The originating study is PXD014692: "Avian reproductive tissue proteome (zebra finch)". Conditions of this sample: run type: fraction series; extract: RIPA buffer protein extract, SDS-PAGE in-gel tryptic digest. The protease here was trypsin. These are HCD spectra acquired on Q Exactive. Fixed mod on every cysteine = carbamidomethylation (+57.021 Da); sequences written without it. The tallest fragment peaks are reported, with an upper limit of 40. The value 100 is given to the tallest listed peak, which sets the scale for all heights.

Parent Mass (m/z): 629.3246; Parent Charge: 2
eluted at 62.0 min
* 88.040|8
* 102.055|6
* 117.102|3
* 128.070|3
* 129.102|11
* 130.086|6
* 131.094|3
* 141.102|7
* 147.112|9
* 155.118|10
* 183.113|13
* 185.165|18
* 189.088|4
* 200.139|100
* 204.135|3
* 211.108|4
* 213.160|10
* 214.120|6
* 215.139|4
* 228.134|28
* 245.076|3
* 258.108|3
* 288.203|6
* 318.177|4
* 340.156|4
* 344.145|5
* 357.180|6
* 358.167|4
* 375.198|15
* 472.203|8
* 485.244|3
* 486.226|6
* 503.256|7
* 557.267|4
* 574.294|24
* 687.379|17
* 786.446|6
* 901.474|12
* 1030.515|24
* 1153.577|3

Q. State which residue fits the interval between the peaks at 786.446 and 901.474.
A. The match is aspartate (D): gap 115.028, residue mass 115.027.

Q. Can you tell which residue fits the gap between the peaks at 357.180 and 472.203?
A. The separation is 115.023, consistent with aspartate (D) at residue mass 115.027.

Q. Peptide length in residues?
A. Peptide length = 12 residues.

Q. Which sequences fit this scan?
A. NIEDVIAQGNGK [99%]

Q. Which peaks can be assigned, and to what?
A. 147.112 -> y1 | 204.135 -> y2 | 318.177 -> y3 | 375.198 -> y4 | 503.256 -> y5 | 574.294 -> y6 | 687.379 -> y7 | 786.446 -> y8 | 901.474 -> y9 | 1030.515 -> y10 | 228.134 -> b2 | 357.180 -> b3 | 472.203 -> b4 | 129.102 -> y1-18 | 130.086 -> y1-17 | 486.226 -> y5-17 | 557.267 -> y6-17 | 211.108 -> b2-17 | 200.139 -> a2 | 185.165 -> internal VI-28 | 213.160 -> internal VI | 245.076 -> internal ED | 344.145 -> internal EDV | 88.040 -> imm(D) | 102.055 -> imm(E)

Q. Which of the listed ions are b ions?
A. b2, b3 and b4.

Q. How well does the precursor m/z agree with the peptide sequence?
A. A theoretical m/z of 629.3253 puts the error at -1.1 ppm.

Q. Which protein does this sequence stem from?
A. Large ribosomal subunit protein P2 (RPLP2, H0ZHQ4), residues 50 to 61.